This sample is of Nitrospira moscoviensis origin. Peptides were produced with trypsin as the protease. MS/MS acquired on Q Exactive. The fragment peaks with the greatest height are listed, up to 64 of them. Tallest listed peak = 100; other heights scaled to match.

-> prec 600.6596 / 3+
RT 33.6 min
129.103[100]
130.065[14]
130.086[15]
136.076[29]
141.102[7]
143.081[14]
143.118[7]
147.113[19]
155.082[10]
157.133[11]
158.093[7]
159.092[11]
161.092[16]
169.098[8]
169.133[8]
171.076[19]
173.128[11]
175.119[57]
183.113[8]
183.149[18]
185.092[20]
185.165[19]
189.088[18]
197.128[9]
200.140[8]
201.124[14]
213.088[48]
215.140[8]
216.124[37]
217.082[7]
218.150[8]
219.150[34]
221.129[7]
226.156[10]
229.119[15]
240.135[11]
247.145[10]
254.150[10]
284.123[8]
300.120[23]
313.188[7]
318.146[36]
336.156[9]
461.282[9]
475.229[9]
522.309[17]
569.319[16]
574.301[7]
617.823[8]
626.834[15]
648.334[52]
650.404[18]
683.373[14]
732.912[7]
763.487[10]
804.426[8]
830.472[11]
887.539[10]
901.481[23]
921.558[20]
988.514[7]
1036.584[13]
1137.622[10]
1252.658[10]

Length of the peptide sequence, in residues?
A total of 16 residues.

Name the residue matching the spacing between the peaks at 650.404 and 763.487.
The separation is 113.083, consistent with leucine or isoleucine (L/I) at residue mass 113.084.

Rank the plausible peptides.
STFVIDTDGTLKSIFR
Chance of being right: 99%

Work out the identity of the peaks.
158.093 → y1-NH3
161.092 → a2
171.076 → b2-H2O
175.119 → y1
189.088 → b2
318.146 → b3-H2O
336.156 → b3
461.282 → y8^2
522.309 → y4
569.319 → y10^2
617.823 → y11-H2O^2
626.834 → y11^2
650.404 → y5
683.373 → y12^2
732.912 → y13^2
763.487 → y6
804.426 → b15-H2O^2
921.558 → y8
1036.584 → y9
1137.622 → y10
1252.658 → y11

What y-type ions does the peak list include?
y1, y4, y5, y6, y8, y9, y10, y11, y12 and y13.

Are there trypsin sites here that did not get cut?
1, located after K12.

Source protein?
thioredoxin-dependent peroxiredoxin (bcp, A0A0K2GAH9), residues 123 to 138.

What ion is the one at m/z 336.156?
It is b3 at m/z 336.156: the first 3 residues (STF), charge 1+.